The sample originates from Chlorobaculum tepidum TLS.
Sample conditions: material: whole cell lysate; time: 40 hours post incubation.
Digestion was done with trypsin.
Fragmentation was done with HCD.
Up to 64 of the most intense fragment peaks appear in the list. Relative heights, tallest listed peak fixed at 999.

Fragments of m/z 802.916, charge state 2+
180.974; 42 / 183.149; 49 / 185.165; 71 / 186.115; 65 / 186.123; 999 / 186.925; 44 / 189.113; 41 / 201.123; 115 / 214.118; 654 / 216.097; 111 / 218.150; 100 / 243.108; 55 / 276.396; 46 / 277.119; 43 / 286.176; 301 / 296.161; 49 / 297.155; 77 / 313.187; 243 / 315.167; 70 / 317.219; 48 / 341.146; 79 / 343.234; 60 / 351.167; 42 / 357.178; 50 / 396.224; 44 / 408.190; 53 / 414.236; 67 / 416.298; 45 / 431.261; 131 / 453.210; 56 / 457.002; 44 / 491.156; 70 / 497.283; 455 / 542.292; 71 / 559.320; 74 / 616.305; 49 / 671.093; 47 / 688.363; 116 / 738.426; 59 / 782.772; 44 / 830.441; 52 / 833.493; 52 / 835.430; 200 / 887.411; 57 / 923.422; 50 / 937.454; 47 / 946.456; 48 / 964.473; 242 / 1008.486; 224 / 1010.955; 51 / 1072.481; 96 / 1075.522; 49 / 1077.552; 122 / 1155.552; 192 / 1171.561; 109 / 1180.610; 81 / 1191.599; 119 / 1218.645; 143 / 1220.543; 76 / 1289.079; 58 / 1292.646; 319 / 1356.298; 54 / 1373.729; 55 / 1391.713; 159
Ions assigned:
- 186.123: a2
- 201.123: y2-NH3
- 214.118: b2
- 216.097: internal TN
- 218.150: y2
- 243.108: internal QN
- 277.119: internal EF
- 296.161: b3-NH3
- 297.155: internal VTN-H2O
- 313.187: b3
- 315.167: internal VTN
- 317.219: y3
- 357.178: internal NLE
- 396.224: b4-H2O
- 414.236: b4
- 431.261: y4
- 542.292: y5-NH3
- 559.320: y5
- 688.363: y6
- 835.430: y7
- 946.456: y8-H2O
- 964.473: y8
- 1077.552: y9
- 1191.599: y10
- 1292.646: y11
- 1391.713: y12
Top candidate: NVVTNLEFEQNVAK - 99%
Elemental formula: C70H113N19O24 | Matched intensity: 57% | Species: Chlorobaculum tepidum | Precursor neutral mass: 1603.817 Da | Order not fixed by the main ion series: N1-V2, A13-K14